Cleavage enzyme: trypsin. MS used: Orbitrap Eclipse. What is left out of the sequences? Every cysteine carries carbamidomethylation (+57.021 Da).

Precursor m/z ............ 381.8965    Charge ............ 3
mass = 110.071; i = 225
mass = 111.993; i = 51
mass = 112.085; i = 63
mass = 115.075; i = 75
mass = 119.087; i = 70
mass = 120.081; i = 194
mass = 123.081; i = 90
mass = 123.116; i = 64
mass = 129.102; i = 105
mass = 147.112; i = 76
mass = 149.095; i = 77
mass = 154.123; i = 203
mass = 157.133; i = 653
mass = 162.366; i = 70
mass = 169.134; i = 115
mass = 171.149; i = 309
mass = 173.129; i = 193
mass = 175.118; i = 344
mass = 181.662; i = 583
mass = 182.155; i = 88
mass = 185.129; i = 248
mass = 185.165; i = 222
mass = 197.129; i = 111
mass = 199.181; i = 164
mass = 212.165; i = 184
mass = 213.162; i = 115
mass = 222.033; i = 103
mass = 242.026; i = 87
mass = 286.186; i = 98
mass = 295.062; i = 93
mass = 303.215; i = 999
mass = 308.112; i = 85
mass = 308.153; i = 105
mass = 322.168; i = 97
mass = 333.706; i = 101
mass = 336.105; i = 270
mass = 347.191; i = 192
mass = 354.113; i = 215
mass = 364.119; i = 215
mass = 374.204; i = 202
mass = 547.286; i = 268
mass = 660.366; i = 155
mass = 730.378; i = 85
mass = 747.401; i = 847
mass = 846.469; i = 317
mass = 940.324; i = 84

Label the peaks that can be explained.
157.133: a2, 175.118: y1, 185.129: b2, 185.165: IV-CO internal, 213.162: IV internal, 286.186: y2-NH3, 303.215: y2, 374.204: y6++, 547.286: y4, 660.366: y5, 730.378: y6-NH3, 747.401: y6, 846.469: y7

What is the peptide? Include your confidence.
{"LAIVSIEDKR": "confident, 99%"}

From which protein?
Murein polymerase (ponA2, A0A5R1Z6W3), residues 95 to 104.

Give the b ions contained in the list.
b2.